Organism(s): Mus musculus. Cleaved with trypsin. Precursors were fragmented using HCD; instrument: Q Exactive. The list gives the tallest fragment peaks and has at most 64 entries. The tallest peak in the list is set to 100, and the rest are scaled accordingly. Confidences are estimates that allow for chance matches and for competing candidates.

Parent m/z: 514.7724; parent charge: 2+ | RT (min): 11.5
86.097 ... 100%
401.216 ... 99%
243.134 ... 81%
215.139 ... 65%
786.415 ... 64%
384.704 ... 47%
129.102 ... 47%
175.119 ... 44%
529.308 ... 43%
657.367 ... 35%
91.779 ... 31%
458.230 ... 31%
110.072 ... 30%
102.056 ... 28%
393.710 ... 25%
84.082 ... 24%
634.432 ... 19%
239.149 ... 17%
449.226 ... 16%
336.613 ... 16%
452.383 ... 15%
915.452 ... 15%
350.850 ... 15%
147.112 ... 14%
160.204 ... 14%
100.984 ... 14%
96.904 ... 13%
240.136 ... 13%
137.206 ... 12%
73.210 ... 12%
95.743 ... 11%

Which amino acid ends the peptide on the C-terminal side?
R, that is, arginine.

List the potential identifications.
LEEQKPER
Confidence in the match: secure

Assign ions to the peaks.
175.12 is y1, 401.22 is y3, 529.31 is y4, 657.37 is y5, 786.42 is y6, 393.71 is y6^2+, 915.45 is y7, 458.23 is y7^2+, 243.13 is b2, 384.70 is y6-H2O^2+, 449.23 is y7-H2O^2+, 215.14 is a2, 84.08 is imm K-NH3, 86.10 is imm L/I, 102.06 is imm E